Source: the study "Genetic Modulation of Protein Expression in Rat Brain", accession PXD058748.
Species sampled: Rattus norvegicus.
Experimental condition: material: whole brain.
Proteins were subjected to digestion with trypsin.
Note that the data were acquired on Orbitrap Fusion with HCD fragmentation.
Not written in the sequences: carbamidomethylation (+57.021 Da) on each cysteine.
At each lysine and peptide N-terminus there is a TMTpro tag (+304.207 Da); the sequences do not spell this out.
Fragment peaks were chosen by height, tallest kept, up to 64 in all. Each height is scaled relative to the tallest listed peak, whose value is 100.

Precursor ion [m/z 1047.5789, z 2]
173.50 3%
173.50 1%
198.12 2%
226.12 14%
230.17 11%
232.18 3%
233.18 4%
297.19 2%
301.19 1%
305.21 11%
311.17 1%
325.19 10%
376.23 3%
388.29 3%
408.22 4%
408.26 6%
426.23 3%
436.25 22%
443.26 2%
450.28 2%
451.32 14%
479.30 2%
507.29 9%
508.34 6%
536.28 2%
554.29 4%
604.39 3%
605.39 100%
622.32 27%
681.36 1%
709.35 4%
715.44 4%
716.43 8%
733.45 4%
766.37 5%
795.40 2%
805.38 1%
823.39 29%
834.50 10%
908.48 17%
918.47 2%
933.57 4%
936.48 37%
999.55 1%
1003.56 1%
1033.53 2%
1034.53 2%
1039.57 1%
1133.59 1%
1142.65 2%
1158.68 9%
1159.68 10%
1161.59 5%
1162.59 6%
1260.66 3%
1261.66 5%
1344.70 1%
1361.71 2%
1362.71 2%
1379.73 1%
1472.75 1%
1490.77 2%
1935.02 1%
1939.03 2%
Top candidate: MADSGGLPQVTQPGK, 0.99
PTMs: only the fixed ones | Calculated mass: 2093.1436 Da | Bonds covered: 14 of 14 | Protein: Protein NDRG4 (Ndrg4, Q9Z2L9) | Taxon: Rattus norvegicus
Fragment ions:
198.12: int(PQ-CO)
226.12: int(PQ)
305.21: intact tag
325.19: int(PQV)
408.26: a1
426.23: int(PQVT)
436.25: b1
451.32: y1
479.30: a2
507.29: b2
508.34: y2
554.29: int(PQVTQ)
605.39: y3
622.32: b3
681.36: a4
709.35: b4
715.44: y4-H2O
716.43: y4-NH3
733.45: y4
766.37: b5
795.40: a6
805.38: b6-H2O
823.39: b6
834.50: y5
908.48: a7
918.47: b7-H2O
933.57: y6
936.48: b7
1033.53: b8
1034.53: b8 iso1
1133.59: a9
1158.68: y8
1159.68: y8 iso1
1161.59: b9
1162.59: b9 iso1
1260.66: b10
1361.71: b11
1362.71: b11 iso1
1472.75: b12-NH3